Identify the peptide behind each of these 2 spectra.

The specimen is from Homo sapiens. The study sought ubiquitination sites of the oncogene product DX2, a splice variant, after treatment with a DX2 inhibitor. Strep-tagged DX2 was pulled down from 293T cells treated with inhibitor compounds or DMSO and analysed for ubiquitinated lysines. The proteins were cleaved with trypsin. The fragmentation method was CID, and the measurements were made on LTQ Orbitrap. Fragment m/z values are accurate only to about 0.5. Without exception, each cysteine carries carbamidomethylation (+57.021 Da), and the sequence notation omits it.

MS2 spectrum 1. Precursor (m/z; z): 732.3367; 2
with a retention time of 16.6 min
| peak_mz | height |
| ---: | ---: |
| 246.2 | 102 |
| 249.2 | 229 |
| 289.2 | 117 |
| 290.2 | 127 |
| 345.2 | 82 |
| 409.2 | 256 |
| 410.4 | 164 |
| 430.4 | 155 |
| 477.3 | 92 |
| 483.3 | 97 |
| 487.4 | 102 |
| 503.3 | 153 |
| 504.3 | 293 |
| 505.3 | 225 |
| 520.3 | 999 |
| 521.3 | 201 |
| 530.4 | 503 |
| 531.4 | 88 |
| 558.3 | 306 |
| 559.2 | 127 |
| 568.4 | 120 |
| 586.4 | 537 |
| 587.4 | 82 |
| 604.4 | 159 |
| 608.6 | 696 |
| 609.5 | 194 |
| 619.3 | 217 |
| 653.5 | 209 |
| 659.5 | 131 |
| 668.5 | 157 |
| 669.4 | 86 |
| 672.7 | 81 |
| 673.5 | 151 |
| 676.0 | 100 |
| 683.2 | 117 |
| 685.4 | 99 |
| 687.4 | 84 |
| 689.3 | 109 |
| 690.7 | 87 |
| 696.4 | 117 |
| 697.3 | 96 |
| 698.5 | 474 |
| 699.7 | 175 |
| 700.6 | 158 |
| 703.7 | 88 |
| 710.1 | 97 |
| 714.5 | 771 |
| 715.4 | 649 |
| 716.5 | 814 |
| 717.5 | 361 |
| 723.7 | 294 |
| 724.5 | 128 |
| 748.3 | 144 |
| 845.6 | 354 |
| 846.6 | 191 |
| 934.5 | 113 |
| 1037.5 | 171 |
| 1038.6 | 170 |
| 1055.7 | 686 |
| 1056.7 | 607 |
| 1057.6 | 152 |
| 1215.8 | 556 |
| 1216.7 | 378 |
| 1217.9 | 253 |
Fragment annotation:
y7	716.5
y11++	608.6
y10	1055.7
y11	1215.8
y5	530.4
y11 M+1	1216.7
y7 M+1	717.5
y8	845.6
parent-H2O++	723.7
b3	409.2
b2	249.2
b5	619.3
y8 M+1	846.6
y6	659.5
b8	934.5
y2	246.2
y5 M+1	531.4
Shortlist:
1. TM[Oxidation]CPIEGEGNIAR, 0.99
Molecular formula: C58H98N18O22S2
Precursor error: +3.0 ppm

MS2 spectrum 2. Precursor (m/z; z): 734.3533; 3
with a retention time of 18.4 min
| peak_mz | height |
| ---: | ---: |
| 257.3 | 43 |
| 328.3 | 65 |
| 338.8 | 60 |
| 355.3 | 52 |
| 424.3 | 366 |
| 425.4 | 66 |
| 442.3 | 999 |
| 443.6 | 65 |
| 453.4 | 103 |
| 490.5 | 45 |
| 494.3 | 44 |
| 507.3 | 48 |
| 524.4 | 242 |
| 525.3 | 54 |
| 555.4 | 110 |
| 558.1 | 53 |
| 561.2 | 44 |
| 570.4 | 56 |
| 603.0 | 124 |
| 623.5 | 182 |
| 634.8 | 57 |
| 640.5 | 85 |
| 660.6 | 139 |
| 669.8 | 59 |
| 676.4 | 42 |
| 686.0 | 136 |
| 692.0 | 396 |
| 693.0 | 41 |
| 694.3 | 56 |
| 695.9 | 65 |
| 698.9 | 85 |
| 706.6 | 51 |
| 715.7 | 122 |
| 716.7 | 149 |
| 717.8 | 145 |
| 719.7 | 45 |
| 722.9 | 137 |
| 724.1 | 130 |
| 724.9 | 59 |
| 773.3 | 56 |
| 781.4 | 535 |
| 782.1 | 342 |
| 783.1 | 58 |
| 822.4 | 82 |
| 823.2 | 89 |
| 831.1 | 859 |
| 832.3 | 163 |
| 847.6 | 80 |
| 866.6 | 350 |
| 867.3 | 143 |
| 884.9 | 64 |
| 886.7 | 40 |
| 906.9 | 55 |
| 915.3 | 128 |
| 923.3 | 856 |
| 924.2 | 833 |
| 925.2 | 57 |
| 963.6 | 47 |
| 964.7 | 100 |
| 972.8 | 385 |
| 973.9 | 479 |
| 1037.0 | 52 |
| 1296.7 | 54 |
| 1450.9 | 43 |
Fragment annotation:
y15++	831.1
y17++	923.3
y14++	781.4
y19+++	692.0
y18++	972.8
y16++	866.6
b6-NH3	524.4
y12++	660.6
y11++	603.0
b7	640.5
a4	328.3
y6++	338.8
b6-NH3 M+1	525.3
y19++	1037.0
b10-H2O++	490.5
y9++	494.3
y6	676.4
Shortlist:
1. GAQVNAVNQN[Deamidated]GCTPLHYAASK, 0.90
Molecular formula: C92H145N29O32S
Precursor error: +2.2 ppm